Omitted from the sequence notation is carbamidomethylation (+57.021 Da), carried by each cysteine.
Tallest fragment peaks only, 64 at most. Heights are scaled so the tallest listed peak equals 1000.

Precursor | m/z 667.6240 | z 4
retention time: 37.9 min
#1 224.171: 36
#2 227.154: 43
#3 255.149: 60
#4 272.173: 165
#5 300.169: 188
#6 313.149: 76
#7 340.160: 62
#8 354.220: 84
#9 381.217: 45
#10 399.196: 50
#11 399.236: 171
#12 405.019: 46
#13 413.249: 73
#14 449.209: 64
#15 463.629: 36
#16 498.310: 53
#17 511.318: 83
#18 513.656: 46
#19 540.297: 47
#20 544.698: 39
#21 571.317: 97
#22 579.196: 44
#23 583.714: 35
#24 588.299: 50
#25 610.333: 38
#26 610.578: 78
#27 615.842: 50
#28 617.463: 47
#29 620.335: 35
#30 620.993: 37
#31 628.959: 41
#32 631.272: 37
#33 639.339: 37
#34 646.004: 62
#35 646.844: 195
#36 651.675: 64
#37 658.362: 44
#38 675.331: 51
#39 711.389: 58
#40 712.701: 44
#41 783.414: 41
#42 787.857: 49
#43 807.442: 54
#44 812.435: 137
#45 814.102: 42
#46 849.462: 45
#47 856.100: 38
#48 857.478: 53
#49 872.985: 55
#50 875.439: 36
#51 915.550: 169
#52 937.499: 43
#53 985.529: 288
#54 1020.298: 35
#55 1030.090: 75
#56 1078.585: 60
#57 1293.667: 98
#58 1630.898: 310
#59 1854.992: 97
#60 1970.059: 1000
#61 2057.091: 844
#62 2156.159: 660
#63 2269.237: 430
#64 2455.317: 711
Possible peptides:
- VIWLVSPQNPLKPTHETRPVAER (prob. 0.90)
Modifications: none | Chemical formula: C121H195N35O33 | Bonds covered: 9 of 22 | Source protein: Probable nicotinate-nucleotide adenylyltransferase (nadD, A0A0H3CBV3) | Protein positions: 61-83 | Taxon: Caulobacter vibrioides | Residues the ladder does not order: V1-I2, P7-Q8, P10-K12, P13-R18, P19-R23
Peaks accounted for: 272.173 int. IW-CO, 300.169 int. IW, 313.149 int. SPQ, 340.160 int. PQN, 399.236 b3, 571.317 y5, 646.844 y11^2, 807.442 y14-NH3^2, 872.985 y15^2, 985.529 y17^2, 1078.585 y19^2, 1630.898 y14, 1854.992 y16-H2O, 1970.059 y17, 2057.091 y18, 2156.159 y19, 2269.237 y20, 2455.317 y21

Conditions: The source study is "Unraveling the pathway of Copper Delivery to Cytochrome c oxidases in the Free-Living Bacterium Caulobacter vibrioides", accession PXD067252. The biological source of the sample is Caulobacter vibrioides NA1000. Conditions of this sample: strain: NA1000; material: whole cells. Digestion: trypsin. Acquired on timsTOF Pro.